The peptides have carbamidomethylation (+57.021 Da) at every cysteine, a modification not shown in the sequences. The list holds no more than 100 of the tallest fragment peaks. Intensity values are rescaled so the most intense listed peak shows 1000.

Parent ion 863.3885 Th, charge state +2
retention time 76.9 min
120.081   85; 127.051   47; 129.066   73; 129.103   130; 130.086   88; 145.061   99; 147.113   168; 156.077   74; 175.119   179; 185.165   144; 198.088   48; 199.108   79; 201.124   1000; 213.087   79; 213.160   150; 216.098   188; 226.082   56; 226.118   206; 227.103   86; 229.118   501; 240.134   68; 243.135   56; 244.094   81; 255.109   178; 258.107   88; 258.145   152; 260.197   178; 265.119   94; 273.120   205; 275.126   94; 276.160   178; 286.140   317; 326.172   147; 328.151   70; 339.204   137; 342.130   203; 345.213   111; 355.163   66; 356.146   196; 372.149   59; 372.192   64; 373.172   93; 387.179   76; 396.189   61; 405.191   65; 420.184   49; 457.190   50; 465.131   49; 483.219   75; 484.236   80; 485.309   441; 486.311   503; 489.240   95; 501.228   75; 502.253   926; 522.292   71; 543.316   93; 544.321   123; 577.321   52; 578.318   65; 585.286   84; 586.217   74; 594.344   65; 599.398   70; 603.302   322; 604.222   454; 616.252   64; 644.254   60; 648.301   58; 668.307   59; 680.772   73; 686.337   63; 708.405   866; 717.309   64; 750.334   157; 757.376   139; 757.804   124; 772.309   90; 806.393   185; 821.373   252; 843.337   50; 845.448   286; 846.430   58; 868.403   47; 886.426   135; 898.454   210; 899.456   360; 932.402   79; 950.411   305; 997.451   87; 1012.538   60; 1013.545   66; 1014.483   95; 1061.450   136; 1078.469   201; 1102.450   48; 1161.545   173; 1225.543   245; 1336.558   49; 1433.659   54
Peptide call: DIGSQFQEAM[Oxidation]TPEEK (near certain, 99%)
Error: +3.5 ppm
Intensity explained: 44%
Protein match: Vacuolar protein sorting-associated protein 13 (vps-13a, Q94010)
Order not shown by the fragments: D1-I2, P12-E14
Assigned peaks: F immonium 120.081 | y1-H2O 129.103 | y1-NH3 130.086 | y1 147.113 | a2 201.124 | b2 229.118 | int(GSQ-H2O) 255.109 | a3 258.145 | int(GSQ) 273.120 | b3 286.140 | int(TPE) 328.151 | b4-H2O 355.163 | int(PEE) 356.146 | b4 373.172 | int(TPEE) 457.190 | b5-H2O 483.219 | y4-H2O 484.236 | b5 501.228 | y4 502.253 | y5-H2O 585.286 | y5 603.302 | b6 648.301 | y11-H2O(2+) 668.307 | y6-CH4SO 686.337 | y6 750.334 | y7-CH4SO 757.376 | y7 821.373 | y8-H2O 932.402 | y8 950.411 | y9-NH3 1061.450 | y9 1078.469 | y10-CH4SO 1161.545 | y10 1225.543 | y13-CH4SO 1433.659

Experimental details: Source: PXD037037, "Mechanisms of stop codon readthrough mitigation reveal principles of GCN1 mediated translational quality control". Organisms in this study: Caenorhabditis elegans and Homo sapiens. The proteins had been digested by trypsin. Instrument = Q Exactive HF; fragmentation = HCD.